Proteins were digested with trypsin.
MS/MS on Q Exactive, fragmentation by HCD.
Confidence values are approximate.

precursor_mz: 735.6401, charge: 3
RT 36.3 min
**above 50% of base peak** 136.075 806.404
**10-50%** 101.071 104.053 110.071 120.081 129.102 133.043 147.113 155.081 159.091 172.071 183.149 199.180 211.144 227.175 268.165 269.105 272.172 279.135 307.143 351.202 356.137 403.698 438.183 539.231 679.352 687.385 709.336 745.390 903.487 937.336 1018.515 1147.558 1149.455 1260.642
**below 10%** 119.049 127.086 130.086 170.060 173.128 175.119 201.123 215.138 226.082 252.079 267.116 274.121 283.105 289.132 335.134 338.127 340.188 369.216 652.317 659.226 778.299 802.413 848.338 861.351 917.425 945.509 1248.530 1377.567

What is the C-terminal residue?
Lysine (K)

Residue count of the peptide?
Number of residues: 19.

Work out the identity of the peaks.
y1 +K = 147.113, y2 +C[+57.0215] = 307.143, y3 +M = 438.183, y4 +T = 539.231, y5 +L = 652.317, y6 +G = 709.336, y7^2+ +P = 403.698, b2 +MH = 269.105, b3 +S = 356.137, b6 +MN[+0.9840]G = 659.226, b8 +FM = 937.336, y1-18 = 129.102, y1-17 = 130.086, y2-18 = 289.132, y8-17 = 917.425, b3-18 = 338.127, internal PG-28 = 127.086, internal PG = 155.081, internal GN = 172.071, internal LT = 215.138, internal PGL = 268.165, internal YGN = 335.134, imm. Q = 101.071, imm. M = 104.053, imm. H = 110.071, imm. F = 120.081, imm. C(cam) = 133.043, imm. Y = 136.075

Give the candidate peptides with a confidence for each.
MHSMN[+0.9840]GFMYGNQPGLTMC[+57.0215]K (95%)